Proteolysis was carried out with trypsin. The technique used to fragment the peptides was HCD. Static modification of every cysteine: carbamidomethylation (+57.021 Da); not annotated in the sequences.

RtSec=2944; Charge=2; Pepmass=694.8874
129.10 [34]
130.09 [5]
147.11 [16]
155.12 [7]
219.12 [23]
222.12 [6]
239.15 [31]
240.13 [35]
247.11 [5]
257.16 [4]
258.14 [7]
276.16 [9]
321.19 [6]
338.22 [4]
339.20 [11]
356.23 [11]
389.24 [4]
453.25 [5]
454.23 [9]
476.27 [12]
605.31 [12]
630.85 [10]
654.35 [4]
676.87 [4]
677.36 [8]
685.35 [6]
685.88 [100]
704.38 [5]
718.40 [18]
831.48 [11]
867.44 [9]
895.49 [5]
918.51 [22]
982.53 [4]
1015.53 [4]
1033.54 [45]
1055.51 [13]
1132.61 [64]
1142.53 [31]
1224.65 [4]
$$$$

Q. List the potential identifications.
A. QKVDSLLESLEK, firm, 99%

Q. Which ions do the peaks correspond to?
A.
| m/z | ion |
|---|---|
| 685.88 | p-H2O++ |
| 1132.61 | y10 |
| 1033.54 | y9 |
| 240.13 | b2-NH3 |
| 129.10 | y1-H2O |
| 239.15 | b2-H2O |
| 918.51 | y8 |
| 718.40 | y6 |
| 147.11 | y1 |
| 605.31 | y5 |
| 476.27 | y4 |
| 831.48 | y7 |
| 339.20 | b3-NH3 |
| 356.23 | b3 |
| 630.85 | y11++ |
| 276.16 | y2 |
| 454.23 | b4-NH3 |
| 258.14 | y2-H2O |
| 895.49 | b8-H2O |
| 130.09 | y1-NH3 |
| 453.25 | b4-H2O |
| 257.16 | b2 |
| 338.22 | b3-H2O |
| 1015.53 | y9-H2O |
| 389.24 | y3 |
| 1224.65 | b11-H2O |
| 654.35 | b6-NH3 |
| 982.53 | b9-H2O |